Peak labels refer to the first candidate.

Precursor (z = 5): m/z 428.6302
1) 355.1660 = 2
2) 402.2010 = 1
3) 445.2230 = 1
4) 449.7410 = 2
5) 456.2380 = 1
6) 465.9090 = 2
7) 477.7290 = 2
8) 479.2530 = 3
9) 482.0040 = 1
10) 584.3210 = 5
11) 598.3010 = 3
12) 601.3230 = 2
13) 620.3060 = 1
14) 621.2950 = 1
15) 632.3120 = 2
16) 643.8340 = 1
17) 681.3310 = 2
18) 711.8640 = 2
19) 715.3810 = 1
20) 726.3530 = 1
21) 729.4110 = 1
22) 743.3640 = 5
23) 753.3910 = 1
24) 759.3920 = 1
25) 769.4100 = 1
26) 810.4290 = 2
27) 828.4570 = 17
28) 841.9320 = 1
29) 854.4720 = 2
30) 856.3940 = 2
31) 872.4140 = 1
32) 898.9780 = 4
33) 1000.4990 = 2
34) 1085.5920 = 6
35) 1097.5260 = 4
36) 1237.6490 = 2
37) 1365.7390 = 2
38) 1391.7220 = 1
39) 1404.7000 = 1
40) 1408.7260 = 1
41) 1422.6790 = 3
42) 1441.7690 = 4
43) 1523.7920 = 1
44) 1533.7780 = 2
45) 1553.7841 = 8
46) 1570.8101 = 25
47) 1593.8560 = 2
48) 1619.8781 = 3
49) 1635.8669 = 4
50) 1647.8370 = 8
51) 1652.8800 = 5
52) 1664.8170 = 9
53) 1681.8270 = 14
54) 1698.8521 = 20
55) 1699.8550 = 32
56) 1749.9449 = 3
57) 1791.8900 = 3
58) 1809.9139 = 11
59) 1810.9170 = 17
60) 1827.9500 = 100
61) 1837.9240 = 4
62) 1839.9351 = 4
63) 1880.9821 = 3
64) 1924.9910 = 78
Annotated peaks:
445.2230,y4
601.3230,y5
828.4570,y7
479.2530,y8^2
1085.5920,y9
1441.7690,y12
1570.8101,y13
1699.8550,y14
1827.9500,y15
1924.9910,y16
854.4720,b7
1553.7841,y13-NH3
1681.8270,y14-H2O
1810.9170,y15-NH3
681.3310,b6-NH3
Leading candidate: TIPKEERAEKEARRPSLE
Probability correct: 0.99
Alternative assignments: -
Calculated mass: 2138.1444 Da | Error: -13.9 ppm | Matched intensity: 68% | Source protein: Microtubule-associated protein 2 (Map2, P15146) | Location: 1412-1429 | Protein's organism: Rattus norvegicus | Order taken from the database: T1-I2, A8-E9, A12-R13, P15-E18

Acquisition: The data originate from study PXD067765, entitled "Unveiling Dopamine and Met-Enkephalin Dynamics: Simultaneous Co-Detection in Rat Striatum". Origin (species): Rattus norvegicus. Fast-scan cyclic voltammetry at carbon microelectrodes was used to co-detect dopamine and met-enkephalin release in rat striatal slices under electrical stimulation of varying parameters. Peptides released from slices were captured on C18 microbeads and analysed by mass spectrometry to validate the enkephalin signals. Released neuropeptides captured on C18 microbeads placed on striatal slices, eluted and analysed by nanoLC-nanoESI-TIMS-MS/MS on a Bruker timsTOF Pro 2. Recorded for this sample: material: striatal slice releasate; extract: C18 microbead capture. Take into account that no protease digestion was applied to these peptides. Instrument = timsTOF Pro 2.